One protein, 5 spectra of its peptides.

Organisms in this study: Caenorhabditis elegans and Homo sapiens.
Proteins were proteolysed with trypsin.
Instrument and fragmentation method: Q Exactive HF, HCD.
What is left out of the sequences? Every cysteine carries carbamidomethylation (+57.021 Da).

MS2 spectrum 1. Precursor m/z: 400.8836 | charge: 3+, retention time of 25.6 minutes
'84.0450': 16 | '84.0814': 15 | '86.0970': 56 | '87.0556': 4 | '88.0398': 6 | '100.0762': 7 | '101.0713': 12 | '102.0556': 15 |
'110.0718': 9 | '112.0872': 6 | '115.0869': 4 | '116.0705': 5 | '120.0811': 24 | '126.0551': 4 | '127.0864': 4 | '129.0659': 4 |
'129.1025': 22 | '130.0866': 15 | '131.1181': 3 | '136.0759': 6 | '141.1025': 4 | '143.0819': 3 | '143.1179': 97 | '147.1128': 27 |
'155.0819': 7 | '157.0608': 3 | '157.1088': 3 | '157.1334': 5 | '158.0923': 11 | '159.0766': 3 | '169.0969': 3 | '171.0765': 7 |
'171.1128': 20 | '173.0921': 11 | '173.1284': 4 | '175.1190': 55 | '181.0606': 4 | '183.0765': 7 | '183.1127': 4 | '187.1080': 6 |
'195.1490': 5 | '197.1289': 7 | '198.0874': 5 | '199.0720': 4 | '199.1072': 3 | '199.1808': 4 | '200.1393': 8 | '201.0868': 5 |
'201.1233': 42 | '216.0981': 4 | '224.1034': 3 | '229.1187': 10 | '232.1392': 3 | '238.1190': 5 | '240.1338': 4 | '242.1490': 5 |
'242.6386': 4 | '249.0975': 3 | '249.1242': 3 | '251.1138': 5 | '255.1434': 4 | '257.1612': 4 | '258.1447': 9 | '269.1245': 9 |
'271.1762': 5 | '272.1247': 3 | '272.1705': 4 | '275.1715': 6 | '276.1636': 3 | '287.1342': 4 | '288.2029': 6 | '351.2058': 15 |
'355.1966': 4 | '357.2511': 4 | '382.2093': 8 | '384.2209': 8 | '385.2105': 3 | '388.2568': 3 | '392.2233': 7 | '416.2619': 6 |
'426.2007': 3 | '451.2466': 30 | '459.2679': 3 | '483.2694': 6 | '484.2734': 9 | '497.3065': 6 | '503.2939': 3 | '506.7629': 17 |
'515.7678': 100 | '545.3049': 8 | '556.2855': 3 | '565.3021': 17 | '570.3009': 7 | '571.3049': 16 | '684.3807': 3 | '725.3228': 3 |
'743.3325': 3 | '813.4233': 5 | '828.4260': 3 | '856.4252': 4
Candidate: AVEAEREQLR [0.99]
Annotated peaks: 175.1190 y1, 288.2029 y2, 416.2619 y3, 545.3049 y4, 351.2058 y5²⁺, 451.2466 y7²⁺, 515.7678 y8²⁺, 565.3021 y9²⁺, 171.1128 b2, 157.1088 y1-H2O, 158.0923 y1-NH3, 271.1762 y2-NH3, 684.3807 y5-NH3, 813.4233 y6-NH3, 506.7629 y8-H2O²⁺, 143.1179 a2, 173.0921 int(EA-CO), 183.0765 int(EA-H2O), 201.0868 int(EA), 201.1233 int(VE-CO), 229.1187 int(VE), 242.1490 int(QL), 84.0450 immonium E-H2O, 86.0970 immonium L/I, 101.0713 immonium Q, 102.0556 immonium E, 112.0872 immonium R-NH3

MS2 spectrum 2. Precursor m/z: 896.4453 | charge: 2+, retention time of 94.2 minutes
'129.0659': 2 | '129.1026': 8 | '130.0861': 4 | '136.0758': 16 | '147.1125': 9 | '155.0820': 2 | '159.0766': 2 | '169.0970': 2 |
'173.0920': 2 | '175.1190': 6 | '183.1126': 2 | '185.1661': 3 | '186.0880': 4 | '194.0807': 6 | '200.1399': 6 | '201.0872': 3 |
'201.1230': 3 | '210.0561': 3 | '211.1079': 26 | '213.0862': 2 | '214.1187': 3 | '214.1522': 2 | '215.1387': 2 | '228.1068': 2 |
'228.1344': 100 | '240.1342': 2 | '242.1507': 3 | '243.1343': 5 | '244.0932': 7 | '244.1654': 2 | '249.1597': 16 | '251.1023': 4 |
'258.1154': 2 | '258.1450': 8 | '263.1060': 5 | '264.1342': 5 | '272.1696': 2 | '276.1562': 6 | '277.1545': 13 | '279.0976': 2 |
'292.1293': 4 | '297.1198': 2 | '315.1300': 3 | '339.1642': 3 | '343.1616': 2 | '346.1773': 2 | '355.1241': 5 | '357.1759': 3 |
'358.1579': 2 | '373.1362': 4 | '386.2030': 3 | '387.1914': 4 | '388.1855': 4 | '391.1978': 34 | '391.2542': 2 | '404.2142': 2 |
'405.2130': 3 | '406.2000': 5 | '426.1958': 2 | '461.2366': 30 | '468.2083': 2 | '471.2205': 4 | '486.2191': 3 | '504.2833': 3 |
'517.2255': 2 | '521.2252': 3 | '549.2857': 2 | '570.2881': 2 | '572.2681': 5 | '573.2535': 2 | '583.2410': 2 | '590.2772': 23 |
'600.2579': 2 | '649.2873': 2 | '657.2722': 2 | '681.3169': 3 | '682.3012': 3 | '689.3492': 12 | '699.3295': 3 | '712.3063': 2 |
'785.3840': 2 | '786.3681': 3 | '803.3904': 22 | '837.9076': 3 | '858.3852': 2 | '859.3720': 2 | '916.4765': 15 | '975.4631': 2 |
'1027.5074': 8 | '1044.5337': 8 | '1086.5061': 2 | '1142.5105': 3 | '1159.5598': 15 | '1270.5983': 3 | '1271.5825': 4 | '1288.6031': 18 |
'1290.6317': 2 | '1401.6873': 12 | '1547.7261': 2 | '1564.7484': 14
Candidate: VQYLEDQLNVEGQEK [0.99]
Annotated peaks: 147.1125 y1, 276.1562 y2, 404.2142 y3, 461.2366 y4, 590.2772 y5, 689.3492 y6, 803.3904 y7, 916.4765 y8, 1044.5337 y9, 1159.5598 y10, 1288.6031 y11, 1401.6873 y12, 1564.7484 y13, 228.1344 b2, 391.1978 b3, 504.2833 b4, 129.1026 y1-H2O, 130.0861 y1-NH3, 258.1450 y2-H2O, 386.2030 y3-H2O, 387.1914 y3-NH3, 572.2681 y5-H2O, 573.2535 y5-NH3, 785.3840 y7-H2O, 786.3681 y7-NH3, 1027.5074 y9-NH3, 1270.5983 y11-H2O, 1271.5825 y11-NH3, 1547.7261 y13-NH3, 837.9076 y14-H2O²⁺, 211.1079 b2-NH3, 1086.5061 b9-NH3, 200.1399 a2, 186.0880 int(GQ), 214.1187 int(NV), 215.1387 int(LE-CO), 242.1507 int(QL), 243.1343 int(LE), 244.0932 int(DQ), 249.1597 int(YL-CO), 264.1342 int(QY-CO), 277.1545 int(YL), 292.1293 int(QY), 297.1198 int(EGQ-H2O), 315.1300 int(EGQ), 343.1616 int(NVE), 355.1241 int(EDQ-H2O), 357.1759 int(DQL), 373.1362 int(EDQ), 388.1855 int(YLE-H2O), 405.2130 int(QYL), 406.2000 int(YLE), 471.2205 int(DQLN), 486.2191 int(LEDQ), 521.2252 int(YLED), 136.0758 immonium Y

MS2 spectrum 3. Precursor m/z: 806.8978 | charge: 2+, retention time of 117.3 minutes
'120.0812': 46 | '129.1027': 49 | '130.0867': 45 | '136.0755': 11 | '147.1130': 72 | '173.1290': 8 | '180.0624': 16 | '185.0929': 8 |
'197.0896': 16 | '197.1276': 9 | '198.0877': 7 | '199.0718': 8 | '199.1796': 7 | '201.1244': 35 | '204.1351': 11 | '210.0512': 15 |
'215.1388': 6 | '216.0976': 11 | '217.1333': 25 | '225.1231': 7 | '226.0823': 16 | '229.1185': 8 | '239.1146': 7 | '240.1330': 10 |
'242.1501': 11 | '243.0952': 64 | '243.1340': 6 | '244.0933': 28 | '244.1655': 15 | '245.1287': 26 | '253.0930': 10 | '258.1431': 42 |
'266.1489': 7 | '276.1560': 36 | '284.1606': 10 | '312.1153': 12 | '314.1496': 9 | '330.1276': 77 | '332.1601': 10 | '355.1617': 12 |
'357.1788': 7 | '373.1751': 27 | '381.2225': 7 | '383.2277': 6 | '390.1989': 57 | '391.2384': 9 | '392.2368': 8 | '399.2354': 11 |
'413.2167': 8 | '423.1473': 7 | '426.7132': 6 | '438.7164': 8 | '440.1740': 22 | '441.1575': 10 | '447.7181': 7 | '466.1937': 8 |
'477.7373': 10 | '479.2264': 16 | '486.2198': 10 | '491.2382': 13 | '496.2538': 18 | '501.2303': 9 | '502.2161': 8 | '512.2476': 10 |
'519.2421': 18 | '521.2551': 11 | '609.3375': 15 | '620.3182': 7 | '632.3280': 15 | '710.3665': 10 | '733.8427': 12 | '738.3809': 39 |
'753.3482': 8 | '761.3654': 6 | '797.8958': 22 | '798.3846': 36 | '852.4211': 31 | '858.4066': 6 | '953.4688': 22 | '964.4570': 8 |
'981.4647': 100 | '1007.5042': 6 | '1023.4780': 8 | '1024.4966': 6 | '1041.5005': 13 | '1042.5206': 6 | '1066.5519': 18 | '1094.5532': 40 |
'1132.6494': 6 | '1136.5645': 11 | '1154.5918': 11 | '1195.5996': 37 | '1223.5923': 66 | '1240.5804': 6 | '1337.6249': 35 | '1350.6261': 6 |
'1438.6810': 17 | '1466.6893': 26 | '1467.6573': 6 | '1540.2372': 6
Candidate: (pyro)-QIRDLENELENEK [0.99]
Annotated peaks: 147.1130 y1, 276.1560 y2, 390.1989 y3, 519.2421 y4, 632.3280 y5, 761.3654 y6, 225.1231 b2, 381.2225 b3, 496.2538 b4, 609.3375 b5, 738.3809 b6, 852.4211 b7, 426.7132 b7²⁺, 981.4647 b8, 491.2382 b8²⁺, 1094.5532 b9, 1223.5923 b10, 1337.6249 b11, 1466.6893 b12, 733.8427 b12²⁺, 129.1027 y1-H2O, 130.0867 y1-NH3, 258.1431 y2-H2O, 373.1751 y3-NH3, 501.2303 y4-H2O, 502.2161 y4-NH3, 479.2264 b4-NH3, 197.1276 a2, 953.4688 a8, 1066.5519 a9, 1195.5996 a10, 1438.6810 a12, 797.8958 precursor-H2O²⁺, 798.3846 precursor-NH3²⁺, 201.1244 int(DL-CO), 215.1388 int(LE-CO), 216.0976 int(EN-CO), 226.0823 int(EN-H2O), 229.1185 int(DL), 243.1340 int(LE), 244.0933 int(EN), 357.1788 int(LEN), 486.2198 int(LENE)

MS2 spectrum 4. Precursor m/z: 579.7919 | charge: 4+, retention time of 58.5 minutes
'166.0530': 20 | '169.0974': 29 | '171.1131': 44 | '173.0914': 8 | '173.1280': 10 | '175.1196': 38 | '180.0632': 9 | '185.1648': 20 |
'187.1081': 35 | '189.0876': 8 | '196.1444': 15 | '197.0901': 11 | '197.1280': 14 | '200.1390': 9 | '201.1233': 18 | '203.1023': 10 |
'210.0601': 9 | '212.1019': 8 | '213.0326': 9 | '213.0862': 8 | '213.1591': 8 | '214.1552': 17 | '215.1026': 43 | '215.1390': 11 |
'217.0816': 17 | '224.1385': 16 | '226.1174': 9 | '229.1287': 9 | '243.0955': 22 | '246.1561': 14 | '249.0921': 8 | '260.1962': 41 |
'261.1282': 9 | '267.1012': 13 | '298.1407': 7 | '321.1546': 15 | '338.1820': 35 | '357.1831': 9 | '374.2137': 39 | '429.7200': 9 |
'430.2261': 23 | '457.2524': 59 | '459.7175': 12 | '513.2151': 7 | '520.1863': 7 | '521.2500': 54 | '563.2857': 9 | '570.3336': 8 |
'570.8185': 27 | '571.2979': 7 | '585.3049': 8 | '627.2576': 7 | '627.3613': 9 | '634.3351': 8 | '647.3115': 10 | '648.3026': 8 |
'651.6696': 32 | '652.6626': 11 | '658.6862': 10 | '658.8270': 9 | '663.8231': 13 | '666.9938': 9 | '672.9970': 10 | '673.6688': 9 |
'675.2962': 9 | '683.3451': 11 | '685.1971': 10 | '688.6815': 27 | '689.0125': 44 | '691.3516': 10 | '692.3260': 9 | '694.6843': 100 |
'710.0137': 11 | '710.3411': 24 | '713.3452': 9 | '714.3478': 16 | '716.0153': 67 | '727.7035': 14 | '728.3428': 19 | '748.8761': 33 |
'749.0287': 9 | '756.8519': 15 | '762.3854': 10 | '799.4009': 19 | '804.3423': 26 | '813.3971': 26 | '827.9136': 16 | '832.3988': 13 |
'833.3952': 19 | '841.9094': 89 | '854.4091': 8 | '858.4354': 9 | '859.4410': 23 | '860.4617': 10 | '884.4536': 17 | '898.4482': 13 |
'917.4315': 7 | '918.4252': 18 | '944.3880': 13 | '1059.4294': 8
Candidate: AVEAEREQLREANEGLM(ox)QAR [0.99]
Annotated peaks: 175.1196 y1, 246.1561 y2, 374.2137 y3, 521.2500 y4, 261.1282 y4²⁺, 634.3351 y5, 691.3516 y6, 672.9970 y17³⁺, 716.0153 y18³⁺, 749.0287 y19³⁺, 171.1131 b2, 748.8761 b13²⁺, 813.3971 b14²⁺, 841.9094 b15²⁺, 898.4482 b16²⁺, 229.1287 y2-NH3, 357.1831 y3-NH3, 457.2524 y4-CH4SO, 570.3336 y5-CH4SO, 627.3613 y6-CH4SO, 683.3451 b12-NH3²⁺, 833.3952 b15-NH3²⁺

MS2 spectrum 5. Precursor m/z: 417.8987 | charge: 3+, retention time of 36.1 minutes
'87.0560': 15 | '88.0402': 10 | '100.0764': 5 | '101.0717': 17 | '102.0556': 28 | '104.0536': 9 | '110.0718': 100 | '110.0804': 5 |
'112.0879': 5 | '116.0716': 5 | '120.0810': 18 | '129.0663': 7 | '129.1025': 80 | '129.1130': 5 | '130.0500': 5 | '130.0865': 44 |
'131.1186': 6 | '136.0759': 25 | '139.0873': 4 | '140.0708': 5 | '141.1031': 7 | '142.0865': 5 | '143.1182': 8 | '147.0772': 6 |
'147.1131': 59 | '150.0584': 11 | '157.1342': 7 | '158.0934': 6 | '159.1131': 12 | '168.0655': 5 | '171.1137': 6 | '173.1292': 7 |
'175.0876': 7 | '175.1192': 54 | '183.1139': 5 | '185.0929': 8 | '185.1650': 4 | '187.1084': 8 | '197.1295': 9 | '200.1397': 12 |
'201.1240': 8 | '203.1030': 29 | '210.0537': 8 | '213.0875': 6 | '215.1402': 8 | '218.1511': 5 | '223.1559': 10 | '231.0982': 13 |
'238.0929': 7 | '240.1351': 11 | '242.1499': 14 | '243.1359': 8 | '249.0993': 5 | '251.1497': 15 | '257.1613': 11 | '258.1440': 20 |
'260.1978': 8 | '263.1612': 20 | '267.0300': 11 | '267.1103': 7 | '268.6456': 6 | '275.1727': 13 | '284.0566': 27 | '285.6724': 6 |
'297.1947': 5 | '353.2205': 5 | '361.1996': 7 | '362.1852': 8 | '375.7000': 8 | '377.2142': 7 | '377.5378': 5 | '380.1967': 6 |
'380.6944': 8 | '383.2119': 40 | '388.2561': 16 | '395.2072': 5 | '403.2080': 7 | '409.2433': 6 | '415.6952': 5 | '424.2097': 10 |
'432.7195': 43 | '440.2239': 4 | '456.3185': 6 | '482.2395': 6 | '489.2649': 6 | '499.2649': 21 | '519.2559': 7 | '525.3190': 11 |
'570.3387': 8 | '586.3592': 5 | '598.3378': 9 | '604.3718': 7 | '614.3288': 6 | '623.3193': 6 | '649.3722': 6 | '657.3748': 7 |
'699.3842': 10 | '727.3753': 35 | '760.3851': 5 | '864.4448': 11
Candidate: NLRDVEHLQK [0.99]
Annotated peaks: 147.1131 y1, 275.1727 y2, 388.2561 y3, 525.3190 y4, 263.1612 y4²⁺, 377.2142 y6²⁺, 499.2649 b4, 598.3378 b5, 727.3753 b6, 864.4448 b7, 432.7195 b7²⁺, 489.2649 b8²⁺, 129.1025 y1-H2O, 130.0865 y1-NH3, 257.1613 y2-H2O, 258.1440 y2-NH3, 482.2395 b4-NH3, 424.2097 b7-NH3²⁺, 87.0560 a1, 200.1397 a2, 570.3387 a5, 699.3842 a6, 362.1852 int(EHL-H2O), 380.1967 int(EHL), 88.0402 immonium D, 101.0717 immonium Q, 102.0556 immonium E, 110.0718 immonium H, 112.0879 immonium R-NH3, 129.1130 immonium R

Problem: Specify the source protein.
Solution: Myosin-11 (nmy-1, Q20641, Caenorhabditis elegans).